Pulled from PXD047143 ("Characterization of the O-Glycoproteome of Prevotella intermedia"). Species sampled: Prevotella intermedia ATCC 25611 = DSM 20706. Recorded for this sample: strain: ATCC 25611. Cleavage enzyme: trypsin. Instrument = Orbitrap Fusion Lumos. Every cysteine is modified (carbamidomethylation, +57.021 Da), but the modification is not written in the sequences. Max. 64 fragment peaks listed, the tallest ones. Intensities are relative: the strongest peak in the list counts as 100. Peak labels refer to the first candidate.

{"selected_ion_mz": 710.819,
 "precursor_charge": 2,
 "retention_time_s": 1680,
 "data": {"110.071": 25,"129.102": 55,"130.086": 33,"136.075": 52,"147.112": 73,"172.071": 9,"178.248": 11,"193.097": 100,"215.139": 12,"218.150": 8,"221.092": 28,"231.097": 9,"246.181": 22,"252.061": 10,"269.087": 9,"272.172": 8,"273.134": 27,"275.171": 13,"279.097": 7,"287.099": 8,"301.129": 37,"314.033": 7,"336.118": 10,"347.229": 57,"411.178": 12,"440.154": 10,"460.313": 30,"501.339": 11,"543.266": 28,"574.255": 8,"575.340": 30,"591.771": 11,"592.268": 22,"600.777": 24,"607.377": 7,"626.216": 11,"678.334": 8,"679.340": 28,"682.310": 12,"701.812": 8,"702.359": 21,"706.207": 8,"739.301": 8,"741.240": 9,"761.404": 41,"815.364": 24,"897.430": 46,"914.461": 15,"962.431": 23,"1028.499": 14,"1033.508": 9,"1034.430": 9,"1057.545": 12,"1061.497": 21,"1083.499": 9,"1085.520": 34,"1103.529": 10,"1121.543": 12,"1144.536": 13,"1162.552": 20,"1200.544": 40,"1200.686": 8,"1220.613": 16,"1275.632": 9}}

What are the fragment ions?
y1 +K 147.112
y2 +V 246.181
y3 +T 347.229
y4 +I 460.313
y5 +D 575.340
y7 +GE 761.404
y8 +H[+15.9949] 914.461
y9 +N 1028.499
y10 +G 1085.520
y10++ 543.266
y11 +D 1200.544
y11++ 600.777
y12++ +Y 682.310
b2 +GY 221.092
b3 +D 336.118
y1-H2O 129.102
y1-NH3 130.086
y8-NH3 897.430
y11-H2O++ 591.771
y11-NH3++ 592.268
a2 193.097
precursor-H2O++ 701.812
int(GN) 172.071
int(IT) 215.139
int(YD) 279.097
int(DGN) 287.099
int(DGNH[+15.9949]) 440.154
imm. H 110.071
imm. Y 136.075

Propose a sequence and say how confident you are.
GYDGNH[+15.9949]GEDITVK
Probability correct: 90%
Alternatives: none found

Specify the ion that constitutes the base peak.
Ion a2 is the peak at m/z 193.097: the first 2 residues (GY), charge 1+, minus CO.